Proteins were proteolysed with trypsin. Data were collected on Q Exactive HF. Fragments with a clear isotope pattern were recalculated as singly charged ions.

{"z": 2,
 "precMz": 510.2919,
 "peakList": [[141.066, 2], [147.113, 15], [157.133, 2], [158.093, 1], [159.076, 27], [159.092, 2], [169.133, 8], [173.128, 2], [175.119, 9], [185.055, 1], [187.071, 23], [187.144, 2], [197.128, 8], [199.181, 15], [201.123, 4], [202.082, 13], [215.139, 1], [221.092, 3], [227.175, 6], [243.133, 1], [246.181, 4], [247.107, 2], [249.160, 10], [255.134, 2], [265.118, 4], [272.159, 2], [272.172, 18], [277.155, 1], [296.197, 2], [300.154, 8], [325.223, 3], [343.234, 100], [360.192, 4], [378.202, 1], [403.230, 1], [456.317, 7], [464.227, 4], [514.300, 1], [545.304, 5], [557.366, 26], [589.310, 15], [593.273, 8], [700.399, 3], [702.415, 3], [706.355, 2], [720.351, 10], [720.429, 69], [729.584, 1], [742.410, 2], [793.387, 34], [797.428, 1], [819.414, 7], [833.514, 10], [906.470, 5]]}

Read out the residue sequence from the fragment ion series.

The precursor appears at m/z 510.2919 with charge 2+; its neutral mass is 1018.569 Da.

Beginning at water plus a proton (19.018), read the y ions from the C-terminus:
y1 147.113: +128.095 = K
y2 246.181: +99.068 = V
y3 343.234: +97.053 = P
y4 456.317: +113.083 = L/I
y5 557.366: +101.049 = T
y6 720.429: +163.063 = Y
y7 833.514: +113.085 = L/I
Step from the last y ion to MH+: 186.06 = a gap that may be W, or A + D, or E + G (this step gives no order)

b series (read from the N-terminus; start 1.007, a proton):
b 187.071: +186.064 = a gap that may be W, or A + D, or E + G (this step gives no order)
b 300.154: +113.083 = L/I

Together the steps give [186.064]LYTLPVK, with each open stretch written as its mass. I and L are not distinguished.

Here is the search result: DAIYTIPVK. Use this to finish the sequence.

- DA: calculated 186.064, observed 186.064
The peptide's calculated mass is 1018.570 Da.

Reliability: firm, 99%
Labelled peaks: 147.113 is y_1, 246.181 is y_2, 343.234 is y_3, 456.317 is y_4, 557.366 is y_5, 720.429 is y_6, 833.514 is y_7, 187.071 is b_2, 300.154 is b_3, 325.223 is y_3-18, 702.415 is y_6-18, 159.076 is a_2, 272.159 is a_3, 169.133 is PV-28 internal, 187.144 is TI-28 internal, 197.128 is PV internal, 215.139 is TI internal, 247.107 is YT-18 internal, 249.160 is IY-28 internal, 265.118 is YT internal, 277.155 is IY internal, 360.192 is IYT-18 internal, 378.202 is IYT internal